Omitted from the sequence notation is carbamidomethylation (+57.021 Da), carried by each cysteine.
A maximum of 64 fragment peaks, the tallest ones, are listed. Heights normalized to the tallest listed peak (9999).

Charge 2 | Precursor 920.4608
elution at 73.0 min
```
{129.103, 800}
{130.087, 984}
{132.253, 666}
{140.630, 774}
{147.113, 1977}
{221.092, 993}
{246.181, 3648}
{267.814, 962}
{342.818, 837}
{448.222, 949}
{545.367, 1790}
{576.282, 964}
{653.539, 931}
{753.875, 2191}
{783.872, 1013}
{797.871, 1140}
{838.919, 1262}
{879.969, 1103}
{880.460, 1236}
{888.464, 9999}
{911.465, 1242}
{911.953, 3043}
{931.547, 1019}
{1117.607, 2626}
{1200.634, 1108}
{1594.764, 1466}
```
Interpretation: YGLNQM(ox)ADEKESLVVK, 0.99
Modified residues: oxidation on M6 | Molecular formula: C79H130N20O28S | Mass error: -0.7 ppm | Matched intensity: 81% | Backbone bonds with an ion: 10 of 15 | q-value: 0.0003 | Source protein: Plasma membrane ATPase 1 (PMA1, P05030) | Protein positions: 100-115 | Organism: Saccharomyces cerevisiae | Order not fixed by the main ion series: A7-D8, E9-E11, S12-V14
Peak annotations: y1+ (147.113); y2+ (246.181); y5+ (545.367); y8+ (931.547); y10+ (1117.607); y13++ (753.875); y15++ (838.919); b2+ (221.092); b4+ (448.222); b5+ (576.282); b14+ (1594.764); b14++ (797.871); y1-H2O+ (129.103); y1-NH3+ (130.087); p-CH4SO++ (888.464); p-H2O++ (911.465); p-NH3++ (911.953)

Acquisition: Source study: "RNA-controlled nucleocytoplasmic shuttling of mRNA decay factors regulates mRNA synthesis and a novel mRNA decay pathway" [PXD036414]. Material from Saccharomyces cerevisiae was analysed. Sample details: treatment: anti-FLAG pull-down (bait Xrn1-FLAG); extract: SDS-PAGE in-gel tryptic digest. The protease used was trypsin. The measurements used Q Exactive as the mass spectrometer and HCD for fragmentation.